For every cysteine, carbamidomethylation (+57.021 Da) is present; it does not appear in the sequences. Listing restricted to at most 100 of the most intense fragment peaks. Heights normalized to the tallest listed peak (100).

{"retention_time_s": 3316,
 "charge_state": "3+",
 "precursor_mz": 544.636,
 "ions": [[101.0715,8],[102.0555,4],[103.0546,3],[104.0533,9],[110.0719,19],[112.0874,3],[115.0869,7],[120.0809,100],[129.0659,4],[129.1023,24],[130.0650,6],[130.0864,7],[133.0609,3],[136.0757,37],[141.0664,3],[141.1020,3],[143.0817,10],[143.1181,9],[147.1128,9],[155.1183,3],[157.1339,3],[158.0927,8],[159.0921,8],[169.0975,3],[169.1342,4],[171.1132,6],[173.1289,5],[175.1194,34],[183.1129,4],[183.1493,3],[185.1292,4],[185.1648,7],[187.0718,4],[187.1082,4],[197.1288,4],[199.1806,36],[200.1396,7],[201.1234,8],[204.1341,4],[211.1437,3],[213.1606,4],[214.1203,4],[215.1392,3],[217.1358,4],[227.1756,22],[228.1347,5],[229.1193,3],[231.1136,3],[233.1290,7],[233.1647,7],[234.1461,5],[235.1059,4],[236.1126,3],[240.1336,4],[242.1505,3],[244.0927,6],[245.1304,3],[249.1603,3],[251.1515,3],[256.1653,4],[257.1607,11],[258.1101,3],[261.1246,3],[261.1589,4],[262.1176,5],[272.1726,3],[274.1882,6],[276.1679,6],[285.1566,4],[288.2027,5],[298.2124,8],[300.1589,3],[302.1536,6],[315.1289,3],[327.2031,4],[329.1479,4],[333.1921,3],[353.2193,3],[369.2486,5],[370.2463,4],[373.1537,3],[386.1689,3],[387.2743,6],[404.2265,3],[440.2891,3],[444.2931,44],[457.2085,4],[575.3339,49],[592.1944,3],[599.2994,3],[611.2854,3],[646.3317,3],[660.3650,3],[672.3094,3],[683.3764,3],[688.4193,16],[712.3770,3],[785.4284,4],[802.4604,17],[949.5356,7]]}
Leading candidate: LLAAADQFNIMGIVR, 99%
Molecular formula: C73H122N20O20S
Monoisotopic mass: 1630.8865 Da
Backbone bonds with an ion: 12 of 14
Protein: Kelch-like protein 10 (KLHL10, Q6JEL2)
Residues: 112-126
Organism: Homo sapiens
Order taken from the database: D6-Q7
Fragment ions:
175.1194	y1
274.1882	y2
387.2743	y3
444.2931	y4
575.3339	y5
688.4193	y6
802.4604	y7
949.5356	y8
227.1756	b2
298.2124	b3
369.2486	b4
440.2891	b5
683.3764	b7
158.0927	y1-NH3
257.1607	y2-NH3
370.2463	y3-NH3
785.4284	y7-NH3
199.1806	a2
115.0869	AA-CO internal
143.0817	AA internal
143.1181	GI-CO internal
157.1339	LA-CO internal
171.1132	GI internal
185.1292	LA internal
185.1648	IV-CO internal
187.0718	AD internal
200.1396	NI-CO internal
213.1606	IV internal
214.1203	AAA internal
217.1358	IM-CO internal
228.1347	NI internal
244.0927	DQ internal
245.1304	IM internal
256.1653	LAA internal
258.1101	AAD internal
262.1176	FN internal
302.1536	IMG internal
315.1289	ADQ internal
327.2031	LAAA internal
329.1479	AAAD internal
386.1689	AADQ internal
101.0715	imm(Q)
104.0533	imm(M)
112.0874	imm(R-NH3)
120.0809	imm(F)

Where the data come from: Sample from Homo sapiens. Sample details: material: ejaculated spermatozoa. Proteins were proteolysed with trypsin. Method used for fragmentation: HCD.